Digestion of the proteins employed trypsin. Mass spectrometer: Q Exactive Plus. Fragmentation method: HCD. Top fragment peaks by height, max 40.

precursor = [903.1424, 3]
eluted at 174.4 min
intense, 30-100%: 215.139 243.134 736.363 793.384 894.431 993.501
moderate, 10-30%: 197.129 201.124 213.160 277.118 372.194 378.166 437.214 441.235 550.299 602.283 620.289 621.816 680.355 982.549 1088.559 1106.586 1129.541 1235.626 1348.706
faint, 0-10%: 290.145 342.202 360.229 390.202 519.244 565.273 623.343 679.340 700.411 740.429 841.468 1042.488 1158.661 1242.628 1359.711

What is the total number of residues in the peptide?
Length: 24 residues.

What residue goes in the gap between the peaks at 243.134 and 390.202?
The two peaks differ by 147.068; this matches phenylalanine (F), residue mass 147.068.

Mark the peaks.
290.145 = y2 +DR; 437.214 = y3 +F; 550.299 = y4 +L; 679.340 = y5 +E; 736.363 = y6 +G; 793.384 = y7 +G; 894.431 = y8 +T; 993.501 = y9 +V; 1106.586 = y10 +L; 1235.626 = y11 +E; 1348.706 = y12 +L; 243.134 = b2 +EI; 390.202 = b3 +F; 519.244 = b4 +E; 620.289 = b5 +T; 1359.711 = b12; 372.194 = b3-18; 602.283 = b5-18; 1129.541 = b10-18; 1242.628 = b11-18; 215.139 = a2; 201.124 = int IS; 213.160 = int LV; 277.118 = int FE; 342.202 = int VLE; 378.166 = int FET; 441.235 = int PTEI

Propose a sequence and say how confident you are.
EIFETPTEISLVLELVTGGELFDR 0.99

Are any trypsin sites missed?
None were missed.

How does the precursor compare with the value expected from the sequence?
Against the calculated m/z of 903.1407, the error is +1.8 ppm.

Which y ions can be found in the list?
y2, y3, y4, y5, y6, y7, y8, y9, y10, y11 and y12.